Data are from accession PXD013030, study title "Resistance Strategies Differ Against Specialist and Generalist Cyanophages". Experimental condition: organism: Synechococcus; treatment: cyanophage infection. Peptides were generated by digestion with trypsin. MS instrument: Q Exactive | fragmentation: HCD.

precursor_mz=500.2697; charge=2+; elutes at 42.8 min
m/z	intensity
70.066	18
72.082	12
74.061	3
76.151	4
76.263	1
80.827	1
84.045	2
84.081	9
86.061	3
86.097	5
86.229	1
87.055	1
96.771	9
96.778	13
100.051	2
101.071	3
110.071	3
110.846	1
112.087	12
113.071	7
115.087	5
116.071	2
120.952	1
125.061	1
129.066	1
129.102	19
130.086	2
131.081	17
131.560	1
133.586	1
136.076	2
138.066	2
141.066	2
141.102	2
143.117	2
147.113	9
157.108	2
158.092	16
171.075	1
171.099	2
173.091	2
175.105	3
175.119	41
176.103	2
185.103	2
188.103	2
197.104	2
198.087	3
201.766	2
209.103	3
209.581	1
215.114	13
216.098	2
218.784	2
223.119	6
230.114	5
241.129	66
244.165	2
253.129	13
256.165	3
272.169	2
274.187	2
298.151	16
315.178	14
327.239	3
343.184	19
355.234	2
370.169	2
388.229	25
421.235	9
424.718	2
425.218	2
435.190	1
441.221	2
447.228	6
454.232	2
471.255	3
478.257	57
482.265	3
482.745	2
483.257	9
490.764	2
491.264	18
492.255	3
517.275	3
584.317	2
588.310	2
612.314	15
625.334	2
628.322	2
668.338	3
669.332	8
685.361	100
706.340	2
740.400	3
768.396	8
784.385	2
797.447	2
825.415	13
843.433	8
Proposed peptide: [+57.0215]-TRPAEGVGR (80%)
Measured neutral mass: 998.525 Da
Assigned peaks:
70.066  Imm-P
72.082  Imm-V
74.061  Imm-T
84.045  Imm-E-H2O
112.087  Imm-R-NH3
131.081  a1+
157.108  y1-H2O+
158.092  y1-NH3+
175.119  y1+
215.114  y2-NH3+
298.151  b2-NH3+
315.178  b2+
343.184  y7++
388.229  y4+
421.235  y8++
454.232  internal-PAEGV
491.264  precursor-H2O++
517.275  y5+
584.317  a5+
588.310  y6+
612.314  b5+
668.338  y7-NH3+
669.332  b6+
685.361  y7+
740.400  a7+
768.396  b7+
825.415  b8+